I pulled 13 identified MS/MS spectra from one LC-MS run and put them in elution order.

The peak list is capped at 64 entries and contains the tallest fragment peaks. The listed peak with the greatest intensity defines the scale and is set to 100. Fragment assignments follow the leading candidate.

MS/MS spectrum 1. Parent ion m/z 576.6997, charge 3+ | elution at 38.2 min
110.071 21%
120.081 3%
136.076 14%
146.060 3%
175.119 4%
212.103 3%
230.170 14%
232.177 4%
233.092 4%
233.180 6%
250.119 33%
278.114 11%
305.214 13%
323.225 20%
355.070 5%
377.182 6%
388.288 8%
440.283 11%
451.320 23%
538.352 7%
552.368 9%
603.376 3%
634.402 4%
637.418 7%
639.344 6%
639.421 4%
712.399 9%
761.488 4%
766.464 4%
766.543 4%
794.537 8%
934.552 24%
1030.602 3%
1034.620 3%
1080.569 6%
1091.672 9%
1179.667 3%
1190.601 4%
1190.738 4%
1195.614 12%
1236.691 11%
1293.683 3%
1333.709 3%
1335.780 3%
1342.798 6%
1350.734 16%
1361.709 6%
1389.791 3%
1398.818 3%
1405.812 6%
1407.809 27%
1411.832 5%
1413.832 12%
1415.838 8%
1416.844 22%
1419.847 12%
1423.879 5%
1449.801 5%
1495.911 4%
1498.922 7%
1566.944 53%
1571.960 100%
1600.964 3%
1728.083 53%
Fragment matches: 451.320 (y1 +K(tmtpro)) | 538.352 (y2 +S) | 637.418 (y3 +V) | 766.464 (y4 +E) | 934.552 (y6 +PA) | 794.537 (b2 +(tmtpro)-GK(tmtpro)) | 1091.672 (b5 +PAE) | 1190.738 (b6 +V) | 766.543 (a2) | 1728.083 (parent) | 305.214 (whole tag)
Top candidate: (tmtpro)-GK(tmtpro)PAEVSK(tmtpro) (probable, 90%)
Precursor error: +0.6 ppm | Matched intensity: 22% | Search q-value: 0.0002 | Protein's organism: Rattus norvegicus | Measured neutral mass: 1727.077 Da

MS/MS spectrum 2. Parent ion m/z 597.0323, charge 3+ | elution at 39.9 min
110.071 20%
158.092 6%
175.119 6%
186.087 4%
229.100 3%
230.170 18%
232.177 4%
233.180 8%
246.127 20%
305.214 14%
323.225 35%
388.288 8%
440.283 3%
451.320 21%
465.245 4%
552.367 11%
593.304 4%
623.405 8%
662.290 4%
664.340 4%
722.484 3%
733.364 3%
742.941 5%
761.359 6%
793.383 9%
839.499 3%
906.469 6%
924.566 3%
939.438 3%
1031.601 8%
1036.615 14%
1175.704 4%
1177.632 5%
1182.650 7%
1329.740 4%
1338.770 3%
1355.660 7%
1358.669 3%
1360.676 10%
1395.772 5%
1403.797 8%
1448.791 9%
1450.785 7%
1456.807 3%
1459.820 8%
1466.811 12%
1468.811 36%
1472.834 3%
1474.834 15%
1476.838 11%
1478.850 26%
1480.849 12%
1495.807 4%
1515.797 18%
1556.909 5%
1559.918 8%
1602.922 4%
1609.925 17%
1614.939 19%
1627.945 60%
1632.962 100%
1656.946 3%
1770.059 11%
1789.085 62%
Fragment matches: 451.320 (y1 +K(tmtpro)) | 465.245 (b1 +(tmtpro)-C(cam)) | 593.304 (b2 +Q) | 664.340 (b3 +A) | 793.383 (b4 +E) | 906.469 (b5 +L) | 1338.770 (b6 +K(tmtpro)) | 1789.085 (parent) | 305.214 (whole tag)
Top candidate: (tmtpro)-C(cam)QAELK(tmtpro)K(tmtpro) (probable, 90%)
Precursor error: +0.1 ppm | Matched intensity: 16% | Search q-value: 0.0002 | Protein's organism: Rattus norvegicus | Measured neutral mass: 1788.075 Da

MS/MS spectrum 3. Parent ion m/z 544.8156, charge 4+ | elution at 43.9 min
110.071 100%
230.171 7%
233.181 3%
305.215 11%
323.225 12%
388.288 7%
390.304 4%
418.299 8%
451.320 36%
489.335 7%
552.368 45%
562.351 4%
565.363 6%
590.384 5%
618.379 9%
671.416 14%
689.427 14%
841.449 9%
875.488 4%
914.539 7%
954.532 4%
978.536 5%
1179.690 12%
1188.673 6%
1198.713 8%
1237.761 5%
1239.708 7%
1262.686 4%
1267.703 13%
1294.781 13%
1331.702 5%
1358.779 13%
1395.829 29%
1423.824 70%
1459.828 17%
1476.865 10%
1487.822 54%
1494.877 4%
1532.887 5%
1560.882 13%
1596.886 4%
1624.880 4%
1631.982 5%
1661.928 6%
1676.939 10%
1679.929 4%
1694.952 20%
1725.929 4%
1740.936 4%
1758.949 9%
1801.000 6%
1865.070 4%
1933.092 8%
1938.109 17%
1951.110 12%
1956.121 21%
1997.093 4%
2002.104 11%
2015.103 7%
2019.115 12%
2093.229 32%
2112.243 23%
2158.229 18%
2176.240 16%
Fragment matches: 451.320 (y1 +K(tmtpro)) | 552.368 (y2 +T) | 689.427 (y3 +H) | 875.488 (y5 +GE) | 1198.713 (y8 +PIL) | 1758.949 (y13) | 418.299 (b1 +(tmtpro)-I) | 489.335 (b2 +A) | 618.379 (b3 +E) | 978.536 (b6 +M(ox)GR) | 1188.673 (b8 +PI) | 1358.779 (b10 +LG) | 1487.822 (b11 +E) | 1624.880 (b12 +H) | 1725.929 (b13 +T) | 671.416 (y3-H2O) | 1494.877 (y11-CH4SO) | 1694.952 (y13-CH4SO) | 1740.936 (y13-H2O) | 914.539 (b6-CH4SO) | 1237.761 (b9-CH4SO) | 1294.781 (b10-CH4SO) | 1423.824 (b11-CH4SO) | 1560.882 (b12-CH4SO) | 1661.928 (b13-CH4SO) | 390.304 (a1) | 590.384 (a3) | 1459.828 (a11) | 1596.886 (a12) | 2176.240 (parent) | 110.071 (immonium H) | 305.215 (whole tag)
Top candidate: (tmtpro)-IAEM(ox)GRPILGEHTK(tmtpro) (secure, 99%)
Precursor error: +0.1 ppm | Matched intensity: 62% | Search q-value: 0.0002 | Measured neutral mass: 2175.233 Da

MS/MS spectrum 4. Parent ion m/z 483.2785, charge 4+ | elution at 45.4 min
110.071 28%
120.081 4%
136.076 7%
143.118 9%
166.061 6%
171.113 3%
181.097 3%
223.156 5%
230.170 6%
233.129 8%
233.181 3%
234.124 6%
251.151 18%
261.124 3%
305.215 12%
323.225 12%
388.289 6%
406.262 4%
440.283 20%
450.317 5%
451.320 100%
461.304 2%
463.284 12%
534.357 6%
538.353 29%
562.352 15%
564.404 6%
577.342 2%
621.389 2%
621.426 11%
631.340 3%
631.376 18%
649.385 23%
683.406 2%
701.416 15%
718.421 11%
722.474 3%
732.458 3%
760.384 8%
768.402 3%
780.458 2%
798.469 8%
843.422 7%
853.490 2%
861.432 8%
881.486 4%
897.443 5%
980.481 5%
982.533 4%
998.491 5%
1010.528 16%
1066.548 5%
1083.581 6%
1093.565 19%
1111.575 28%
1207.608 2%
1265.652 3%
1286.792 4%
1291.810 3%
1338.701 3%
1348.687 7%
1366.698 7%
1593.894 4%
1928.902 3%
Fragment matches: 451.320 (y1 +K(tmtpro)) | 564.404 (y2 +I) | 621.426 (y3 +G) | 722.474 (y4 +T) | 718.421 (b3 +(tmtpro)-LHY) | 881.486 (b4 +Y) | 1010.528 (b5 +E) | 1111.575 (b6 +T) | 1366.698 (b9 +PTG) | 1093.565 (b6-H2O) | 1348.687 (b9-H2O) | 853.490 (a4) | 982.533 (a5) | 1083.581 (a6) | 1338.701 (a9) | 143.118 (int. GI-CO) | 171.113 (int. GI) | 110.071 (immonium H) | 136.076 (immonium Y) | 305.215 (whole tag)
Top candidate: (tmtpro)-LHYYETPTGIK(tmtpro) (secure, 99%)
Precursor error: -0.4 ppm | Matched intensity: 47% | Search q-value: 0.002 | Protein's organism: Rattus norvegicus | Measured neutral mass: 1929.085 Da

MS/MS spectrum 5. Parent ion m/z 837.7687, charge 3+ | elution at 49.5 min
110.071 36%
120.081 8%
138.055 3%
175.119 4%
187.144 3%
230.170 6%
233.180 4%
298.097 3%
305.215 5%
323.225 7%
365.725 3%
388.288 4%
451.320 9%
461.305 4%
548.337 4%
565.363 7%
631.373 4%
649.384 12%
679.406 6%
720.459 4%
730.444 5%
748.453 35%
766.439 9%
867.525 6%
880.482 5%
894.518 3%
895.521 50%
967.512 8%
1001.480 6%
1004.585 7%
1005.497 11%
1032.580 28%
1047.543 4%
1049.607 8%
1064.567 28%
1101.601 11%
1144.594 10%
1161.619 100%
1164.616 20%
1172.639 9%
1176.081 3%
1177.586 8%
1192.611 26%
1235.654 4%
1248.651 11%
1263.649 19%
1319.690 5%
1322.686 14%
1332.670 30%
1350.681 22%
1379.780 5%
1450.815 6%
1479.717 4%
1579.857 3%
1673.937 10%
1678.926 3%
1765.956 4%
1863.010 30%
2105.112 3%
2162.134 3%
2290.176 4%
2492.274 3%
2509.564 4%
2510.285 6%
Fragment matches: 451.320 (y1 +K(tmtpro)) | 565.363 (y2 +N) | 679.406 (y3 +N) | 766.439 (y4 +S) | 880.482 (y5 +N) | 967.512 (y6 +S) | 1064.567 (y7 +P) | 1161.619 (y8 +P) | 1248.651 (y9 +S) | 1319.690 (y10 +A) | 1479.717 (y11 +C(cam)) | 461.305 (b2 +(tmtpro)-GV) | 548.337 (b3 +S) | 649.384 (b4 +T) | 748.453 (b5 +V) | 895.521 (b6 +F) | 1032.580 (b7 +H) | 1192.611 (b8 +C(cam)) | 1263.649 (b9 +A) | 1350.681 (b10 +S) | 1047.543 (y7-NH3) | 1144.594 (y8-NH3) | 631.373 (b4-H2O) | 730.444 (b5-H2O) | 1332.670 (b10-H2O) | 720.459 (a5) | 867.525 (a6) | 1004.585 (a7) | 1164.616 (a8) | 1235.654 (a9) | 1322.686 (a10) | 298.097 (int. HC(cam)) | 110.071 (immonium H) | 120.081 (immonium F) | 305.215 (whole tag)
Top candidate: (tmtpro)-GVSTVFHC(cam)ASPPSNSNNK(tmtpro) (secure, 99%)
Precursor error: +0.4 ppm | Matched intensity: 75% | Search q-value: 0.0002 | Protein's organism: Rattus norvegicus | Measured neutral mass: 2510.284 Da

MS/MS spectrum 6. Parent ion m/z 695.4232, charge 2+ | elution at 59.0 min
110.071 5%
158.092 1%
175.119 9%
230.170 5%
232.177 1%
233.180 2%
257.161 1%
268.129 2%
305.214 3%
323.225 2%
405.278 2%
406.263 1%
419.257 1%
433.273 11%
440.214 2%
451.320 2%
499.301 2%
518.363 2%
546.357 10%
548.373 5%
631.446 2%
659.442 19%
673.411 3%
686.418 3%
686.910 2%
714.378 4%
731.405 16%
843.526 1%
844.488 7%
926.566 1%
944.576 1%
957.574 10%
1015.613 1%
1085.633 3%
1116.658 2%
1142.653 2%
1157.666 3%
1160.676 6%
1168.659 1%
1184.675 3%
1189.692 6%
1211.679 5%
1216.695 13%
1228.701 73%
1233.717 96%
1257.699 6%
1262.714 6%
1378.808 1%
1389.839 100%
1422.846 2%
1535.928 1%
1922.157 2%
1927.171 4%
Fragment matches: 175.119 (y1 +R) | 731.405 (y7) | 844.488 (y8 +L) | 957.574 (y9 +L) | 433.273 (b1 +(tmtpro)-Q) | 546.357 (b2 +L) | 659.442 (b3 +L) | 843.526 (b5 +PS) | 944.576 (b6 +T) | 1015.613 (b7 +A) | 1116.658 (b8 +T) | 158.092 (y1-NH3) | 257.161 (y2-NH3) | 714.378 (y7-NH3) | 926.566 (b6-H2O) | 405.278 (a1) | 518.363 (a2) | 631.446 (a3) | 686.418 (parent-H2O^2) | 686.910 (parent-NH3^2) | 1389.839 (parent) | 305.214 (whole tag)
Top candidate: (tmtpro)-QLLPSTATVR (secure, 99%)
Precursor error: +0.5 ppm | Matched intensity: 44% | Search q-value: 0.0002 | Protein's organism: Rattus norvegicus | Measured neutral mass: 1388.832 Da

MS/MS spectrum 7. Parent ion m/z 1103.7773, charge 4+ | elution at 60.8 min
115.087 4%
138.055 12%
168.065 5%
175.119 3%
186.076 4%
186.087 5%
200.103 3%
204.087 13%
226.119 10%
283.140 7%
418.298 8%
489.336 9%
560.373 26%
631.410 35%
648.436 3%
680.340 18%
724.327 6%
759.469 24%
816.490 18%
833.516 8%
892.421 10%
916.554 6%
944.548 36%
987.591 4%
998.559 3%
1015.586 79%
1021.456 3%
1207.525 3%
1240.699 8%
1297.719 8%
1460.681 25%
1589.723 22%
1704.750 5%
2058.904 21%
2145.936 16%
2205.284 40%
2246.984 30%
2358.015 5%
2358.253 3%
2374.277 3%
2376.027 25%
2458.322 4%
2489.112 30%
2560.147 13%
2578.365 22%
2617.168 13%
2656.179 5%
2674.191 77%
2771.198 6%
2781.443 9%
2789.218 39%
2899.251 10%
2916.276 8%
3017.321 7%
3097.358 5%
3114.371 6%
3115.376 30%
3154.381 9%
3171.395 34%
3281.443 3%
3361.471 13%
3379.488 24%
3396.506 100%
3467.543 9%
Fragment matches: 175.119 (y1 +R) | 680.340 (y6) | 892.421 (y8 +PD) | 1021.456 (y9 +E) | 1207.525 (y11 +GE) | 1460.681 (y13 +PR) | 1589.723 (y14 +E) | 1704.750 (y15 +D) | 2058.904 (y18 +PQE) | 2145.936 (y19 +S) | 2246.984 (y20 +T) | 2376.027 (y21 +E) | 2489.112 (y22 +L) | 2560.147 (y23 +A) | 2617.168 (y24 +G) | 2674.191 (y25 +G) | 2789.218 (y26 +D) | 3115.376 (y29 +PTQ) | 418.298 (b1 +(tmtpro)-L) | 489.336 (b2 +A) | 560.373 (b3 +A) | 631.410 (b4 +A) | 759.469 (b5 +Q) | 816.490 (b6 +G) | 944.548 (b7 +Q) | 1015.586 (b8 +A) | 1240.699 (b10 +PQ) | 1297.719 (b11 +G) | 2358.015 (y21-H2O) | 2656.179 (y25-H2O) | 2771.198 (y26-H2O) | 2899.251 (y27-H2O) | 3097.358 (y29-H2O) | 3154.381 (y30-H2O) | 3379.488 (y32-H2O) | 998.559 (b8-NH3) | 916.554 (a7) | 987.591 (a8) | 186.087 (int. QG) | 200.103 (int. AQ) | 226.119 (int. PQ) | 283.140 (int. PQG)
Top candidate: (tmtpro)-LAAAQGQAPQGPTQDGGALETSPQEDEPRGEEPDMTSVSR (secure, 99%)
Precursor error: +0.1 ppm | Matched intensity: 70% | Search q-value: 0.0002 | Protein's organism: Rattus norvegicus | Measured neutral mass: 4411.080 Da

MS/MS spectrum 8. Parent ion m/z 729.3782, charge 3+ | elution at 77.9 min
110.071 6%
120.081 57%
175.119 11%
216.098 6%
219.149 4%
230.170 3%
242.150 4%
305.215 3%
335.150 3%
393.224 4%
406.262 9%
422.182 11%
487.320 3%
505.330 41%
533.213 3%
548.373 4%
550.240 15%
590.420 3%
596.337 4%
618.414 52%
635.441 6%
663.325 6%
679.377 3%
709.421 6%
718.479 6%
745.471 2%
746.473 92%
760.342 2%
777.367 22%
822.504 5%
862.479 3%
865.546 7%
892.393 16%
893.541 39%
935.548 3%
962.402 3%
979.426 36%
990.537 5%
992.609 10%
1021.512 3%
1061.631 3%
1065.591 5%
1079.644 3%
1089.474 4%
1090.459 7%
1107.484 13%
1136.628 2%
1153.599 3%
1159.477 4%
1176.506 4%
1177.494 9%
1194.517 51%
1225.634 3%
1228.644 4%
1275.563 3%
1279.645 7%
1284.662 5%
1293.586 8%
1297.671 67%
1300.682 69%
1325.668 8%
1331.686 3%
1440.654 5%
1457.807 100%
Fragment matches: 175.119 (y1 +R) | 335.150 (y2 +C(cam)) | 422.182 (y3 +S) | 550.240 (y4 +Q) | 663.325 (y5 +I) | 777.367 (y6 +N) | 892.393 (y7 +D) | 979.426 (y8 +S) | 1107.484 (y9 +Q) | 1194.517 (y10 +S) | 1293.586 (y11 +V) | 1440.654 (y12 +F) | 406.262 (b1 +(tmtpro)-T) | 505.330 (b2 +V) | 618.414 (b3 +L) | 746.473 (b4 +Q) | 893.541 (b5 +F) | 992.609 (b6 +V) | 1079.644 (b7 +S) | 533.213 (y4-NH3) | 760.342 (y6-NH3) | 962.402 (y8-NH3) | 1089.474 (y9-H2O) | 1090.459 (y9-NH3) | 1176.506 (y10-H2O) | 1177.494 (y10-NH3) | 1275.563 (y11-H2O) | 487.320 (b2-H2O) | 1061.631 (b7-H2O) | 590.420 (a3) | 718.479 (a4) | 865.546 (a5) | 216.098 (int. SQ) | 242.150 (int. LQ) | 120.081 (immonium F) | 305.215 (whole tag)
Top candidate: (tmtpro)-TVLQFVSQSDNIQSC(cam)R (secure, 99%)
Precursor error: +0.3 ppm | Matched intensity: 63% | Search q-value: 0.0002 | Protein's organism: Rattus norvegicus | Measured neutral mass: 2185.113 Da

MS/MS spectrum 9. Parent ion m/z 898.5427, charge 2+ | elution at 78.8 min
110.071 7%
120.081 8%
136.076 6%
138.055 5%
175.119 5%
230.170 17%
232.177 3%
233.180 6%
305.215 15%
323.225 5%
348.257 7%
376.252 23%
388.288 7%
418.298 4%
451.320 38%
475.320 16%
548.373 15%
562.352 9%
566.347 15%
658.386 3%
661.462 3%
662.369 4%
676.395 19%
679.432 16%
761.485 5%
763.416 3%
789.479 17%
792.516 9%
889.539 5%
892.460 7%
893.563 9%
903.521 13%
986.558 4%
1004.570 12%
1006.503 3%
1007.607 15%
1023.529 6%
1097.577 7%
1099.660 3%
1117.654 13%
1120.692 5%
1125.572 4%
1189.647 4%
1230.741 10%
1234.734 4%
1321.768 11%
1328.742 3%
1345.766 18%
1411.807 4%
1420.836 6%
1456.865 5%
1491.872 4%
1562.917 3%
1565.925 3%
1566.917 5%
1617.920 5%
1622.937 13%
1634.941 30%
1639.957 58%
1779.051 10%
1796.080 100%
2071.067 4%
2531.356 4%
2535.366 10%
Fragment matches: 451.320 (y1 +K(tmtpro)) | 566.347 (y2 +D) | 679.432 (y3 +L) | 792.516 (y4 +L) | 893.563 (y5 +T) | 1007.607 (y6 +N) | 1120.692 (y7 +I) | 1234.734 (y8 +N) | 1321.768 (y9 +S) | 1420.836 (y10 +V) | 376.252 (b1 +(tmtpro)-A) | 475.320 (b2 +V) | 562.352 (b3 +S) | 676.395 (b4 +N) | 789.479 (b5 +I) | 903.521 (b6 +N) | 1004.570 (b7 +T) | 1117.654 (b8 +L) | 1230.741 (b9 +L) | 1345.766 (b10 +D) | 658.386 (b4-H2O) | 986.558 (b7-H2O) | 1328.742 (b10-NH3) | 348.257 (a1) | 761.485 (a5) | 889.539 (parent-H2O^2) | 1796.080 (parent) | 305.215 (whole tag)
Top candidate: (tmtpro)-AVSNINTLLDK(tmtpro) (secure, 99%)
Precursor error: +0.4 ppm | Matched intensity: 59% | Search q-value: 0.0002 | Protein's organism: Rattus norvegicus | Measured neutral mass: 1795.071 Da

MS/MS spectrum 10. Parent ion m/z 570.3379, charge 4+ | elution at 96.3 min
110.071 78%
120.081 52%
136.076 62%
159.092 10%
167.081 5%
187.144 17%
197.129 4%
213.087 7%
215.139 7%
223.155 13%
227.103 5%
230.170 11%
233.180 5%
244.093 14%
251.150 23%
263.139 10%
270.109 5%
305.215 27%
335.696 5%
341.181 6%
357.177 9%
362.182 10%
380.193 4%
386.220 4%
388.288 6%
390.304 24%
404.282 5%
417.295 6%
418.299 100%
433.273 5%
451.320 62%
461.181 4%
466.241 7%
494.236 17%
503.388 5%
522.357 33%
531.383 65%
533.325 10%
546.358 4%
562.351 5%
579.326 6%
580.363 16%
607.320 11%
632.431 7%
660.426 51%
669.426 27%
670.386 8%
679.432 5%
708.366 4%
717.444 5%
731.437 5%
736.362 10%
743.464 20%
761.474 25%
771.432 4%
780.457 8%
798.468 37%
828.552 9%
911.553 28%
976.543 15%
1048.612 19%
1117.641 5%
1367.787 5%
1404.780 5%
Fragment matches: 451.320 (y1 +K(tmtpro)) | 522.357 (y2 +A) | 669.426 (y3 +F) | 798.468 (y4 +E) | 911.553 (y5 +L) | 1048.612 (y6 +H) | 1404.780 (y9 +DQL) | 418.299 (b1 +(tmtpro)-L) | 531.383 (b2 +L) | 660.426 (b3 +E) | 761.474 (b4 +T) | 1117.641 (b7 +IDQ) | 1367.787 (b9 +LH) | 780.457 (y4-H2O) | 743.464 (b4-H2O) | 390.304 (a1) | 503.388 (a2) | 632.431 (a3) | 187.144 (int. TI-CO) | 197.129 (int. TI-H2O) | 215.139 (int. TI) | 223.155 (int. LH-CO) | 244.093 (int. DQ) | 251.150 (int. LH) | 357.177 (int. IDQ) | 362.182 (int. HLE-H2O) | 380.193 (int. HLE) | 494.236 (int. DQLH) | 110.071 (immonium H) | 120.081 (immonium F) | 305.215 (whole tag)
Top candidate: (tmtpro)-LLETIDQLHLEFAK(tmtpro) (secure, 99%)
Precursor error: -0.2 ppm | Matched intensity: 74% | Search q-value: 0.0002 | Protein's organism: Rattus norvegicus | Measured neutral mass: 2277.322 Da

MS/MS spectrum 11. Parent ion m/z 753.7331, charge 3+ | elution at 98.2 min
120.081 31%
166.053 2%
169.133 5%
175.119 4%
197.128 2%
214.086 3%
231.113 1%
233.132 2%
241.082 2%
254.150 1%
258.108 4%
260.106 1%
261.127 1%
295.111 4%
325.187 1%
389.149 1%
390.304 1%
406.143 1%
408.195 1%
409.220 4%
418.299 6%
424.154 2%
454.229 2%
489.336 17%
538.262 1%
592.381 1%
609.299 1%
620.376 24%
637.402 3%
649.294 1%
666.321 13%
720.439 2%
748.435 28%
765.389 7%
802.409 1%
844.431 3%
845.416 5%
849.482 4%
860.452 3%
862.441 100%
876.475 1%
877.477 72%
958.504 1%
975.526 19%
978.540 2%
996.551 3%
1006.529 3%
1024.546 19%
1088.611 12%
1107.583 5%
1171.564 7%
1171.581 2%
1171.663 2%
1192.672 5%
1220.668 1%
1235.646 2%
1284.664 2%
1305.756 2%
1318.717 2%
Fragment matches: 175.119 (y1 +R) | 409.220 (y3 +SF) | 538.262 (y4 +E) | 609.299 (y5 +A) | 666.321 (y6 +G) | 765.389 (y7 +V) | 862.441 (y8 +P) | 975.526 (y9 +L) | 1088.611 (y10 +I) | 1235.646 (y11 +M(ox)) | 418.299 (b1 +(tmtpro)-L) | 489.336 (b2 +A) | 620.376 (b3 +M) | 748.435 (b4 +Q) | 877.477 (b5 +E) | 1024.546 (b6 +F) | 1171.581 (b7 +M(ox)) | 1284.664 (b8 +I) | 649.294 (y6-NH3) | 844.431 (y8-H2O) | 845.416 (y8-NH3) | 958.504 (y9-NH3) | 1318.717 (y12-CH4SO) | 860.452 (b5-NH3) | 1006.529 (b6-H2O) | 1107.583 (b7-CH4SO) | 1220.668 (b8-CH4SO) | 390.304 (a1) | 592.381 (a3) | 720.439 (a4) | 849.482 (a5) | 996.551 (a6) | 169.133 (int. PV-CO) | 197.128 (int. PV) | 233.132 (int. M(ox)I-CO) | 254.150 (int. PVG) | 258.108 (int. QE) | 260.106 (int. MQ) | 261.127 (int. M(ox)I) | 295.111 (int. FM(ox)) | 325.187 (int. PVGA) | 389.149 (int. MQE) | 406.143 (int. EFM(ox)-H2O) | 408.195 (int. FM(ox)I) | 424.154 (int. EFM(ox)) | 454.229 (int. PVGAE) | 120.081 (immonium F)
Top candidate: (tmtpro)-LAMQEFM(ox)ILPVGAESFR (secure, 99%)
Precursor error: +0.5 ppm | Matched intensity: 93% | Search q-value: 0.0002 | Protein's organism: Rattus norvegicus | Measured neutral mass: 2258.177 Da

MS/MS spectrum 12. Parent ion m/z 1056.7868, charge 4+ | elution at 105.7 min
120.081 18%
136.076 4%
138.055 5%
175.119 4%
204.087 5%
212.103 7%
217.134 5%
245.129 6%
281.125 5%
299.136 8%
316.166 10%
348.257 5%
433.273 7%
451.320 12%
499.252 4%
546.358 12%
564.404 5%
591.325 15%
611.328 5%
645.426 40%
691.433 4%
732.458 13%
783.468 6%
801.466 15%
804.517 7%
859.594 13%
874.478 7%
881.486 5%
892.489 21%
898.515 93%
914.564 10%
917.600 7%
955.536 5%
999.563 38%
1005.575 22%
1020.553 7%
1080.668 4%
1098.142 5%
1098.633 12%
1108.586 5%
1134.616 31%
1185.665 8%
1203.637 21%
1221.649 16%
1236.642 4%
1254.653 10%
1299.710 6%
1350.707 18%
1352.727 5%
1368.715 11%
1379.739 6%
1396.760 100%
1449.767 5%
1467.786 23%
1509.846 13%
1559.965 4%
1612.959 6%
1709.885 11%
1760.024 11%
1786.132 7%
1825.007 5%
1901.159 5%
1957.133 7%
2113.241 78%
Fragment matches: 175.119 (y1 +R) | 591.325 (y5) | 801.466 (y7 +PL) | 898.515 (y8 +P) | 999.563 (y9 +T) | 1098.633 (y10 +V) | 1185.665 (y11 +S) | 1299.710 (y12 +N) | 1396.760 (y13 +P) | 1509.846 (y14 +L) | 1825.007 (y17 +PFA) | 433.273 (b1 +(tmtpro)-Q) | 546.358 (b2 +L) | 645.426 (b3 +V) | 732.458 (b4 +S) | 892.489 (b5 +C(cam)) | 1005.575 (b6 +L) | 1134.616 (b7 +E) | 1221.649 (b8 +S) | 1368.715 (b9 +F) | 1467.786 (b10 +V) | 1709.885 (b12 +NQ) | 881.486 (y8-NH3) | 1379.739 (y13-NH3) | 874.478 (b5-H2O) | 1203.637 (b8-H2O) | 1350.707 (b9-H2O) | 1449.767 (b10-H2O) | 212.103 (int. NP) | 217.134 (int. PF-CO) | 245.129 (int. PF) | 281.125 (int. SNP-H2O) | 299.136 (int. SNP) | 316.166 (int. PFA) | 499.252 (int. PNSVT) | 120.081 (immonium F)
Top candidate: (tmtpro)-QLVSC(cam)LESFVNQEDSASSNPFALPNSVTPPLPTFAR (secure, 99%)
Precursor error: +0.3 ppm | Matched intensity: 72% | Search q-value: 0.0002 | Measured neutral mass: 4223.118 Da

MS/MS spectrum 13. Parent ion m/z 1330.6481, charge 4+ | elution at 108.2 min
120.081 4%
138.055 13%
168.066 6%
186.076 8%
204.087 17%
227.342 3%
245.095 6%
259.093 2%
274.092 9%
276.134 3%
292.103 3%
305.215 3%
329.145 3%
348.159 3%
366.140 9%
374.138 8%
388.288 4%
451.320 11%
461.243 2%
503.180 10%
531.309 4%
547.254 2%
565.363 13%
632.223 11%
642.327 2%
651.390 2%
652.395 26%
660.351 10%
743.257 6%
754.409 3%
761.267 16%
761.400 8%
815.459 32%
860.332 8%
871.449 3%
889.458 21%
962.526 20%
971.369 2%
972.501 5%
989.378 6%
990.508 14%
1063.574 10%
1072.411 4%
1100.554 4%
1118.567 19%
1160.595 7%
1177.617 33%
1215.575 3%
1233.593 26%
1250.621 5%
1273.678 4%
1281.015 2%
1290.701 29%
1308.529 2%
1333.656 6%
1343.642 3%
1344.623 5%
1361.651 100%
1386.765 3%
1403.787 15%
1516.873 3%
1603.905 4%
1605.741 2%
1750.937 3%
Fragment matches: 451.320 (y1 +K(tmtpro)) | 565.363 (y2 +N) | 652.395 (y3 +S) | 815.459 (y4 +Y) | 962.526 (y5 +F) | 1063.574 (y6 +T) | 1177.617 (y7 +N) | 1290.701 (y8 +I) | 1403.787 (y9 +I) | 1516.873 (y10 +L) | 1603.905 (y11 +S) | 1750.937 (y12 +M(ox)) | 531.309 (b2 +(tmtpro)-PE) | 660.351 (b3 +E) | 761.400 (b4 +T) | 889.458 (b5 +Q) | 990.508 (b6 +T) | 1118.567 (b7 +Q) | 1233.593 (b8 +D) | 1361.651 (b9 +Q) | 1605.741 (b11 +PM(ox)) | 1160.595 (y7-NH3) | 1273.678 (y8-NH3) | 1386.765 (y9-NH3) | 871.449 (b5-H2O) | 972.501 (b6-H2O) | 1100.554 (b7-H2O) | 1215.575 (b8-H2O) | 1343.642 (b9-H2O) | 1344.623 (b9-NH3) | 1333.656 (a9) | 245.095 (int. PM(ox)) | 259.093 (int. EE) | 276.134 (int. FQ) | 329.145 (int. QAE) | 348.159 (int. LM(ox)S) | 374.138 (int. PM(ox)E) | 461.243 (int. LM(ox)SL) | 503.180 (int. PM(ox)EE) | 632.223 (int. PM(ox)EEE) | 761.267 (int. PM(ox)EEEE) | 120.081 (immonium F) | 305.215 (whole tag)
Top candidate: (tmtpro)-PEETQTQDQPM(ox)EEEEVETFAFQAEIAQLM(ox)SLIINTFYSNK(tmtpro) (probable, 90%) / (tmtpro)-EPETQTQDQPM(ox)EEEEVETFAFQAEIAQLM(ox)SLIINTFYSNK(tmtpro) (outside chance, 5%)
Two adjacent residues could be the other way round.
Precursor error: -0.5 ppm | Matched intensity: 82% | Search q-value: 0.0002 | Protein's organism: Rattus norvegicus | Measured neutral mass: 5318.563 Da

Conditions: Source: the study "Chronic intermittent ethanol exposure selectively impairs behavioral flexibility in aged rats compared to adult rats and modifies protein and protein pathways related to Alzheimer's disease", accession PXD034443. In terms of species, the sample is from Rattus norvegicus. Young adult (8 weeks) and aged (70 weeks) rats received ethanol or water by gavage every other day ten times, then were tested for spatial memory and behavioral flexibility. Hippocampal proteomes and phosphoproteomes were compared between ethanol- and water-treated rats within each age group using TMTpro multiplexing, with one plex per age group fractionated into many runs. Conditions of this sample: material: hippocampus; time: young adult (8 weeks old at start); tmt mix: ethanol gavage and water gavage rats; fraction: 10. The proteins underwent trypsin digestion. Instrument for these spectra: Q Exactive HF.